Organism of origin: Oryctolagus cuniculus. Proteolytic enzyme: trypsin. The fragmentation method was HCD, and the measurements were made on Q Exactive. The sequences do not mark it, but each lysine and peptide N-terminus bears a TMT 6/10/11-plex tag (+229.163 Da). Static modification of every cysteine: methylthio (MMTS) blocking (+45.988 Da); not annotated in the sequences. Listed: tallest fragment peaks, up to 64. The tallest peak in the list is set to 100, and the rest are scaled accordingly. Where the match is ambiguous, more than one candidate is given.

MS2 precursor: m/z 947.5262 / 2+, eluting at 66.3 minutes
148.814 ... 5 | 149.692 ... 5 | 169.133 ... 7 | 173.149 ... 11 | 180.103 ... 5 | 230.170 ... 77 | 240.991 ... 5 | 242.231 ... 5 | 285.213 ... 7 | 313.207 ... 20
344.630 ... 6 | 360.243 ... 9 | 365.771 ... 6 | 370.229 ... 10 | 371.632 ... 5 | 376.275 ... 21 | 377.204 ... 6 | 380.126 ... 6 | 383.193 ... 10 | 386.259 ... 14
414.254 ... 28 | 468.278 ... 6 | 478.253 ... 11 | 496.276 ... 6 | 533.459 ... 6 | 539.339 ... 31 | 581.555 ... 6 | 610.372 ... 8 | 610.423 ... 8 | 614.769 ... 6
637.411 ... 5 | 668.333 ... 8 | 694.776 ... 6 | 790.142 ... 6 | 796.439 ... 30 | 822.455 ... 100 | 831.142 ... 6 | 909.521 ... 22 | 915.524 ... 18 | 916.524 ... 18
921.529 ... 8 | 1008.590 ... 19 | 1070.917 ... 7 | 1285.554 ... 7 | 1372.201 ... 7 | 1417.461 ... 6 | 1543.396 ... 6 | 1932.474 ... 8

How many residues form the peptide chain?
13 amino acid residues.

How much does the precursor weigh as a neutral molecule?
1893.038 Da. Working: subtract the proton mass 1.00728 from the m/z, then multiply by 2.

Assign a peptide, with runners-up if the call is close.
1) M(+15.99)TPVADLVPGEYK (very strong, 99%)

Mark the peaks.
{"cleaved tag": 230.170, "y1": 376.275, "b1": 377.204, "internal PVAD": 383.193, "b2-CH4SO": 414.254, "b2": 478.253, "internal PVADL": 496.276, "y2": 539.339, "b4-CH4SO": 610.372, "b6-CH4SO": 796.439, "y5": 822.455, "b7-CH4SO": 909.521, "prec-CH4SO 2+": 915.524, "y6": 921.529, "b8-CH4SO": 1008.590}